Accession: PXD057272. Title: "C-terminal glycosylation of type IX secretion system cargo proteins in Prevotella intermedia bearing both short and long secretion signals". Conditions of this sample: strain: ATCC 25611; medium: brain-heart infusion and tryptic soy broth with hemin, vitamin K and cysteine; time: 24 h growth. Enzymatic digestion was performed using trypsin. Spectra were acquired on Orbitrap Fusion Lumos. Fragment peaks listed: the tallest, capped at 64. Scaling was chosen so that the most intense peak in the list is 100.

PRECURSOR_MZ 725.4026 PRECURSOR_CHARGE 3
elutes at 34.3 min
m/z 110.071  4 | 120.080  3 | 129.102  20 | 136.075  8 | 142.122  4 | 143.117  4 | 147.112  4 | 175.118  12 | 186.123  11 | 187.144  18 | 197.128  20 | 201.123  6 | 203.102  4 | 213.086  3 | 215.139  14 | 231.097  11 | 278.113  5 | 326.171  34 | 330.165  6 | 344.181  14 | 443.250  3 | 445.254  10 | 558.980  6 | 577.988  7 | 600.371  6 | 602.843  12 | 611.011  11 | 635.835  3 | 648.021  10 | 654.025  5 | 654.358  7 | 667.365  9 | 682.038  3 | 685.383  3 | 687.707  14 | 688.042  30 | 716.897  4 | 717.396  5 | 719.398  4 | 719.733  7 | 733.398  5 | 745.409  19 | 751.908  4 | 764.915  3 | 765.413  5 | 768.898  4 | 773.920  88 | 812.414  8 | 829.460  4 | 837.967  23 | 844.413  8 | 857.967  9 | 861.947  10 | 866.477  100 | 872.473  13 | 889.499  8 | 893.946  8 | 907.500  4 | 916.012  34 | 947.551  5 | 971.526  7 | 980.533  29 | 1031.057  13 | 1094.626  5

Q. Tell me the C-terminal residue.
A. Arginine (R)

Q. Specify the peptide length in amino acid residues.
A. It contains 20 residues.

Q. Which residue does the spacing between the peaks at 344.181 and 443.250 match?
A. Measured gap 99.069 versus residue mass 99.068: a match to valine (V).

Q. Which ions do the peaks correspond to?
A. y1 +R at 175.118 | y7 at 889.499 | y7++ at 445.254 | y10++ +TLT at 602.843 | y11++ +E at 667.365 | y12++ +V at 716.897 | y13++ +G at 745.409 | y14++ +G at 773.920 | y15++ +K at 837.967 | y16++ +G at 866.477 | y17++ +V at 916.012 | y17+++ at 611.011 | y18++ +Q(deam) at 980.533 | y18+++ at 654.025 | y19++ +T at 1031.057 | y19+++ at 687.707 | b2 +IT at 215.139 | b3 +Q(deam) at 344.181 | b4 +V at 443.250 | b7 +GKG at 685.383 | y7-NH3 at 872.473 | y14-H2O++ at 764.915 | y14-NH3++ at 765.413 | y15-NH3++ at 829.460 | y16-NH3++ at 857.967 | y17-NH3++ at 907.500 | y18-H2O++ at 971.526 | b2-H2O at 197.128 | b3-H2O at 326.171 | a2 at 187.144 | parent-H2O+++ at 719.398 | parent-NH3+++ at 719.733 | internal GK at 186.123 | internal IS at 201.123 | internal TQ(deam)-CO at 203.102 | internal TQ(deam)-H2O at 213.086 | internal TQ(deam) at 231.097 | internal TQ(deam)V at 330.165 | imm(F) at 120.080 | y18+++ isotope at 654.358 | y19+++ isotope at 688.042 | y12++ isotope at 717.396

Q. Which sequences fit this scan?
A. ITQ(deam)VGKGGVETLTPISFNRR [99%]